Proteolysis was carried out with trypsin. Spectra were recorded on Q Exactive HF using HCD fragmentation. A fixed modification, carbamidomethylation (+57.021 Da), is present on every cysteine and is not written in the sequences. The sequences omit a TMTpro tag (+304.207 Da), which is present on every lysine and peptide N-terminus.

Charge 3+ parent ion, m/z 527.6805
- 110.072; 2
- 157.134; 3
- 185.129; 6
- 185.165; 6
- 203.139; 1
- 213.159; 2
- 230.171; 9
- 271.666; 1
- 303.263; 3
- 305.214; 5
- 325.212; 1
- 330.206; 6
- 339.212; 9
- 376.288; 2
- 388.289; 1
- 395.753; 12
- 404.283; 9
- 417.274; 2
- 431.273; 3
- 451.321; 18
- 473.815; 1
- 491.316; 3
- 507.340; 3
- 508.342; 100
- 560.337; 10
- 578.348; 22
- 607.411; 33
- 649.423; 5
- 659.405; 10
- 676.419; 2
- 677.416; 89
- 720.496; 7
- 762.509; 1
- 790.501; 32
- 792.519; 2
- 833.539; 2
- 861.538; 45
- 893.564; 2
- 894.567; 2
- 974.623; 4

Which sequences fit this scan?
1. VSSVLALVGK [0.99]

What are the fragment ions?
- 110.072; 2 ?
- 157.134; 3 LA-CO internal
- 185.129; 6 LA internal
- 185.165; 6 VL-CO internal
- 203.139; 1 ?
- 213.159; 2 VL internal
- 230.171; 9 ?
- 271.666; 1 ?
- 303.263; 3 ?
- 305.214; 5 cleaved tag
- 325.212; 1 ?
- 330.206; 6 ?
- 339.212; 9 ?
- 376.288; 2 a1
- 388.289; 1 ?
- 395.753; 12 ?
- 404.283; 9 b1
- 417.274; 2 ?
- 431.273; 3 ?
- 451.321; 18 y1
- 473.815; 1 ?
- 491.316; 3 b2
- 507.340; 3 ?
- 508.342; 100 y2
- 560.337; 10 b3-H2O
- 578.348; 22 b3
- 607.411; 33 y3
- 649.423; 5 a4
- 659.405; 10 b4-H2O
- 676.419; 2 ?
- 677.416; 89 b4
- 720.496; 7 y4
- 762.509; 1 a5
- 790.501; 32 b5
- 792.519; 2 ?
- 833.539; 2 a6
- 861.538; 45 b6
- 893.564; 2 ?
- 894.567; 2 ?
- 974.623; 4 b7

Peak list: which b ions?
b1, b2, b3, b4, b5, b6 and b7.

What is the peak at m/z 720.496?
The annotation at m/z 720.496 is y4, which stands for the last 4 residues (LVGK), charge 1+.

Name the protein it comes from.
Cytoglobin (CYGB, Q8WWM9), residues 102 to 111.

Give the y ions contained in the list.
y1, y2, y3 and y4.